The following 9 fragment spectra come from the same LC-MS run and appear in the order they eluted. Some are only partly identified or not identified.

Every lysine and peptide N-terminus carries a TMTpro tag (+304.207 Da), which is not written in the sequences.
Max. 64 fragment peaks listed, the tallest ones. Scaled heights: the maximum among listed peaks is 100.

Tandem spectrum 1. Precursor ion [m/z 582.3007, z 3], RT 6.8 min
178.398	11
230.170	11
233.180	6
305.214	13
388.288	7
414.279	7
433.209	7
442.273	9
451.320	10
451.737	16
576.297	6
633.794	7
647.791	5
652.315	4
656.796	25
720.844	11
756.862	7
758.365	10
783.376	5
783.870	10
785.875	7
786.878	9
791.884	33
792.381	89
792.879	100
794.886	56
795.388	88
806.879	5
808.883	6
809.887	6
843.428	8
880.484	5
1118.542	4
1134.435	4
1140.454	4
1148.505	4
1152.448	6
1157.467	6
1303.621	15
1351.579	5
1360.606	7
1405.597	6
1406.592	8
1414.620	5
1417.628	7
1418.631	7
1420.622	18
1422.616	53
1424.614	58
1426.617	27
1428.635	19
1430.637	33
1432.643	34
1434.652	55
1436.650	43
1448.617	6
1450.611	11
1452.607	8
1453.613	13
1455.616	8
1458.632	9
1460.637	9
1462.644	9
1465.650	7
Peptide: no confident match

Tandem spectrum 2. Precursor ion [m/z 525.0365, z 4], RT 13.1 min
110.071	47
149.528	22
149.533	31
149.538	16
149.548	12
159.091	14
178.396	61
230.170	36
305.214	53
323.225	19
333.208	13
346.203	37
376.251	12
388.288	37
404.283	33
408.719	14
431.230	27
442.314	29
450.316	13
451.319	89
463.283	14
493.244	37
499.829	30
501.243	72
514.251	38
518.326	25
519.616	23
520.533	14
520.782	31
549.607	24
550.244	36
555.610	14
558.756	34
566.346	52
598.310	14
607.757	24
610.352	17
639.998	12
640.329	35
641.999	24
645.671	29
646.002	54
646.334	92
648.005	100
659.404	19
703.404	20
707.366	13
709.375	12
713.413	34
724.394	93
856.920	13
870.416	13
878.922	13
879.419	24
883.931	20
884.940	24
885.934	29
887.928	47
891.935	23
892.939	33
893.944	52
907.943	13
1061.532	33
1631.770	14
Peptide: VNQGWGDDKK plus a calcium ion in place of two protons (+37.947 Da), site not determined
Match probability: 40%
Lower-ranked matches: none found
Peaks accounted for: 451.319 (y1), 305.214 (cleaved tag), 404.283 (b1), 520.782 (precursor-NH3^4), 499.829 (y3^2), 442.314 (y2^2), 518.326 (b2), 703.404 (b4), 159.091 (Imm-W), 520.533 (precursor-H2O^4)

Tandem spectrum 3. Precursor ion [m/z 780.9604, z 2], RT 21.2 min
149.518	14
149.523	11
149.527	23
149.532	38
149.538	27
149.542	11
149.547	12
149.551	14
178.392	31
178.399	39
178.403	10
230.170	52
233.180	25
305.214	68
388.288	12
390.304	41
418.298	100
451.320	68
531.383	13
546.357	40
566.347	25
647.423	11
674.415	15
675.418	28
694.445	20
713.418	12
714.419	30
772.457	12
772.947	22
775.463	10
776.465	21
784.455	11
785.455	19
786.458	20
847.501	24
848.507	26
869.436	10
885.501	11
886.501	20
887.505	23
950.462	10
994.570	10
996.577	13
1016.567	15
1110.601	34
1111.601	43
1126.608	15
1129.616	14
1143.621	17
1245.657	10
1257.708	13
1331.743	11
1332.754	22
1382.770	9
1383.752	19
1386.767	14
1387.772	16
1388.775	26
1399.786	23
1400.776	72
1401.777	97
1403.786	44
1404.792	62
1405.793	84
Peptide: LQQTAFDK selected as M+2
Match probability: 99%
Lower-ranked matches: none found
PTMs: only the fixed ones | Calculated monoisotopic mass: 1557.9012 Da | Backbone bonds with an ion: 7 of 7 | Protein's organism: Saccharomyces cerevisiae
Peaks accounted for: 418.298 (b1), 451.320 (y1), 305.214 (cleaved tag), 390.304 (a1), 546.357 (b2), 714.419 (y3 iso1), 675.418 (b3 iso1), 566.347 (y2), 887.505 (y5 iso2), 776.465 (b4 iso1), 886.501 (y5 iso1), 786.458 (y4 iso2), 785.455 (y4 iso1), 674.415 (b3), 713.418 (y3), 784.455 (y4), 885.501 (y5), 775.463 (b4)

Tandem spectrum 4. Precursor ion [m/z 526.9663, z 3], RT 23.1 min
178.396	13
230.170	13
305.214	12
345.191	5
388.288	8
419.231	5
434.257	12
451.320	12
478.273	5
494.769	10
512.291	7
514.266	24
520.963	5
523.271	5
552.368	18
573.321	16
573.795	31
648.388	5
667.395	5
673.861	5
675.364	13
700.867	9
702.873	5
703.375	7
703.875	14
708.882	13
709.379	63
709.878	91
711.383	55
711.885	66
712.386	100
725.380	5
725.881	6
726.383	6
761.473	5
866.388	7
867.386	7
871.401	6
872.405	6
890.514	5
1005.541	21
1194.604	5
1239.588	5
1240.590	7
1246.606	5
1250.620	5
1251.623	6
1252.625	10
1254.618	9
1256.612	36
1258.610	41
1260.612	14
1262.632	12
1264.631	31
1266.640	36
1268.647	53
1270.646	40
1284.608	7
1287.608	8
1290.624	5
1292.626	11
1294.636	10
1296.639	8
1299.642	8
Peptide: ETLLEDTK and a sodium ion in place of a proton (+21.982 Da), position not fixed by the fragments
Match probability: 40%
Lower-ranked matches: none found
Peaks accounted for: 552.368 (y2), 573.321 (y7^2), 434.257 (b1), 451.320 (y1), 305.214 (cleaved tag), 890.514 (b5), 761.473 (b4), 345.191 (y3^2), 648.388 (b3), 520.963 (precursor-H2O^3)

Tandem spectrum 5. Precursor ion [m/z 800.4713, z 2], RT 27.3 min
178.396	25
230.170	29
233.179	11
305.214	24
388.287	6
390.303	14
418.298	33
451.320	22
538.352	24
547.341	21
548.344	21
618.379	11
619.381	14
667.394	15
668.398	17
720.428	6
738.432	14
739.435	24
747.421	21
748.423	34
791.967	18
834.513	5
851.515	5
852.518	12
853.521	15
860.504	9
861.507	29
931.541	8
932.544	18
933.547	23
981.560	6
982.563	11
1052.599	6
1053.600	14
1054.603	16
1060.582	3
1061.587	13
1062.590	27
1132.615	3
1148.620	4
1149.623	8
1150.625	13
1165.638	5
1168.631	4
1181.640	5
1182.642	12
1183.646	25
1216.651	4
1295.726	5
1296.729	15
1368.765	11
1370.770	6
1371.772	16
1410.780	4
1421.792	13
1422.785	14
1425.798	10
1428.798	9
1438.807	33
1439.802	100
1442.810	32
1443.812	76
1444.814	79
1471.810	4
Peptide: LEAELAESK selected as M+2
Match probability: 99%
Lower-ranked matches: none found
PTMs: only the fixed ones | Calculated monoisotopic mass: 1596.9220 Da | Backbone bonds with an ion: 8 of 8 | Protein's organism: Saccharomyces cerevisiae
Peaks accounted for: 748.423 (b4 iso1), 418.298 (b1), 861.507 (b5 iso1), 1062.590 (b7 iso2), 305.214 (cleaved tag), 538.352 (y2), 739.435 (y4 iso1), 933.547 (b6 iso2), 451.320 (y1), 747.421 (b4), 548.344 (b2 iso1), 547.341 (b2), 932.544 (b6 iso1), 668.398 (y3 iso1), 853.521 (y5 iso2), 667.394 (y3), 738.432 (y4), 390.303 (a1), 619.381 (b3 iso1), 1061.587 (b7 iso1), 852.518 (y5 iso1), 618.379 (b3), 860.504 (b5), 931.541 (b6), 851.515 (y5), 1060.582 (b7)

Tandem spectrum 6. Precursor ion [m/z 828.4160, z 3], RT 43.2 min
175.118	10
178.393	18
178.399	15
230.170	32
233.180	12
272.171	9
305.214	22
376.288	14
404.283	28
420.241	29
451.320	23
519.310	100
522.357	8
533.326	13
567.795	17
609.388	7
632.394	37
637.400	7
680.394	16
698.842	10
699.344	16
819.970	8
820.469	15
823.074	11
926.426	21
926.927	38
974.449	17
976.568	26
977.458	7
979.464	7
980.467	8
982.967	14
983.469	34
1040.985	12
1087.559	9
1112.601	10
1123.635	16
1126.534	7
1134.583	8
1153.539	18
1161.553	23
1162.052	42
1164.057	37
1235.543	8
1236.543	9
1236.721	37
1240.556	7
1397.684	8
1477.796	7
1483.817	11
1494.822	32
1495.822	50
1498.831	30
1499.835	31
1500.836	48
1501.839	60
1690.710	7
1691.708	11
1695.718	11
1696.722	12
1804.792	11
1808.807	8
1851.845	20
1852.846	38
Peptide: VDIPNEDFDFQSNNAK + a sodium ion in place of a proton (+21.982 Da) (site open)
Match probability: 40%
Lower-ranked matches: none found
Peaks accounted for: 519.310 (b2), 926.927 (y13^2 iso1), 1852.846 (y13 iso1), 632.394 (b3), 404.283 (b1), 451.320 (y1), 305.214 (cleaved tag), 926.426 (y13^2), 1851.845 (y13), 974.449 (y14-NH3^2), 699.344 (y9^2 iso1), 376.288 (a1), 982.967 (y14^2), 1112.601 (y7), 698.842 (y9^2), 1087.559 (b7), 522.357 (y2)

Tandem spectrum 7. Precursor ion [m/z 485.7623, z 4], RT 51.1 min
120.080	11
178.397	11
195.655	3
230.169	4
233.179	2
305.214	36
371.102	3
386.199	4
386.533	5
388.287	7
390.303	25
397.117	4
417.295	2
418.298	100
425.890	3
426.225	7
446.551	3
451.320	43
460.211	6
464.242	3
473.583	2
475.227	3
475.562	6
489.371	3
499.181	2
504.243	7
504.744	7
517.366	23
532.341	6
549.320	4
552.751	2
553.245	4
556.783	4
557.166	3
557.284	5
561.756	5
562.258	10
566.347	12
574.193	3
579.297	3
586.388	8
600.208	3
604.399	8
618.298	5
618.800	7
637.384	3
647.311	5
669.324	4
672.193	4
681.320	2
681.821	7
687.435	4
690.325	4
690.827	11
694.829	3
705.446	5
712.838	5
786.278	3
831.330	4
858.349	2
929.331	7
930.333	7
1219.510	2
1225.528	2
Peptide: LVSTIDANFADK plus a calcium ion in place of two protons (+37.947 Da), site not determined
Match probability: 90%
Lower-ranked matches: none found
Peaks accounted for: 418.298 (b1), 451.320 (y1), 305.214 (cleaved tag), 390.303 (a1), 517.366 (b2), 566.347 (y2), 120.080 (Imm-F), 586.388 (b3-H2O), 604.399 (b3), 618.800 (y8^2 iso1), 618.298 (y8^2), 705.446 (b4), 561.756 (y7^2), 553.245 (y7-NH3^2), 549.320 (y2-NH3), 687.435 (b4-H2O), 489.371 (a2), 637.384 (y3), 552.751 (y7-H2O^2)

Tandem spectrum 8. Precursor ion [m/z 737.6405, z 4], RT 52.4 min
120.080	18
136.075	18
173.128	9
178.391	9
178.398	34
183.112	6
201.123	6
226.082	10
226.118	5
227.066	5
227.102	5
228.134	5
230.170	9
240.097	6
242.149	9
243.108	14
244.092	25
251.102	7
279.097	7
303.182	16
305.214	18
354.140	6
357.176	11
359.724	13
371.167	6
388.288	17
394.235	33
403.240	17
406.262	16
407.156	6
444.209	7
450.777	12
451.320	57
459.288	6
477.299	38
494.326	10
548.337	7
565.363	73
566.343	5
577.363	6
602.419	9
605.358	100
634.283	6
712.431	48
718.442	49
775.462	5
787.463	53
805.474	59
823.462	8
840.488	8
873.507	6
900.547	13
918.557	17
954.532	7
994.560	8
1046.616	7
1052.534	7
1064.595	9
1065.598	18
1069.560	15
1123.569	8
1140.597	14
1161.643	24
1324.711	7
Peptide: TAQLSLQDYLNQQAN[Deamidated]NQFNK
Match probability: 80%
Lower-ranked matches: TAQLSLQDYLNQQANN[Deamidated]QFNK (15%)
Protein's organism: Saccharomyces cerevisiae
Peaks accounted for for the leading candidate: 605.358 (b3), 565.363 (y2), 805.474 (b5), 451.320 (y1), 787.463 (b5-H2O), 718.442 (b4), 712.431 (y3), 477.299 (b2), 244.092 (internal-QD), 1161.643 (b8), 120.080 (Imm-F), 136.075 (Imm-Y), 305.214 (cleaved tag), 918.557 (b6), 406.262 (b1), 1069.560 (y6), 243.108 (internal-NQ), 1140.597 (y7), 900.547 (b6-H2O), 357.176 (internal-LQD), 173.128 (internal-LS-CO), 242.149 (internal-QL), 823.462 (y4-NH3), 840.488 (y4), 1123.569 (y7-NH3), 954.532 (y5), 279.097 (internal-DY), 444.209 (internal-SLQD), 1046.616 (b7), 548.337 (y2-NH3), 1052.534 (y6-NH3), 251.102 (internal-DY-CO), 1324.711 (b9), 183.112 (internal-LS-H2O), 577.363 (a3), 407.156 (internal-QDY), 371.167 (internal-NQQ), 201.123 (internal-LS), 459.288 (b2-H2O), 228.134 (internal-LN)

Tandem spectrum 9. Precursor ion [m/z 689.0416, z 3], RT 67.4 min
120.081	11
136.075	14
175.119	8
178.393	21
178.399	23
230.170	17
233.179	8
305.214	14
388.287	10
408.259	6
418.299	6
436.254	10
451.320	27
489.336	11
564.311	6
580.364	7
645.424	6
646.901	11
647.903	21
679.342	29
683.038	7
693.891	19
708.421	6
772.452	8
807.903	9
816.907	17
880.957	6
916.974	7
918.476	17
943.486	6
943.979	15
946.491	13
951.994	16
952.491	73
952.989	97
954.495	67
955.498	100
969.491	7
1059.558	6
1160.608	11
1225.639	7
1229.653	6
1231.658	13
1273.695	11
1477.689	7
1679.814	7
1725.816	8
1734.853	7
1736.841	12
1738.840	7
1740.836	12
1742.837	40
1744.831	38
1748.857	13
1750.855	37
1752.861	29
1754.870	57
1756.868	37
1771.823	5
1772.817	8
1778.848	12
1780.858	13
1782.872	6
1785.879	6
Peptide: MQDLLTSLEQEK with a sodium ion in place of a proton (+21.982 Da); the site is not settled
Match probability: 90%
Lower-ranked matches: none found
Protein's organism: Saccharomyces cerevisiae
Peaks accounted for: 955.498 (y5-NH3), 679.342 (b3), 451.320 (y1), 693.891 (y9^2), 305.214 (cleaved tag), 1273.695 (y8), 1160.608 (y7), 436.254 (b1), 580.364 (y2), 683.038 (precursor-H2O^3), 408.259 (a1), 564.311 (b2), 1059.558 (y6), 708.421 (y3)

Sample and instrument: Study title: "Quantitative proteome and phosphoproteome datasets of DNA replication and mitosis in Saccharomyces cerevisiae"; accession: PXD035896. The sample originates from Saccharomyces cerevisiae. Sample details: strain: W303; material: cells; genotype: wild type; medium: YEPD (yeast extract, peptone, glucose); method: TMT isobaric labelling. Protein cleavage by trypsin. Fragment ions were generated by HCD.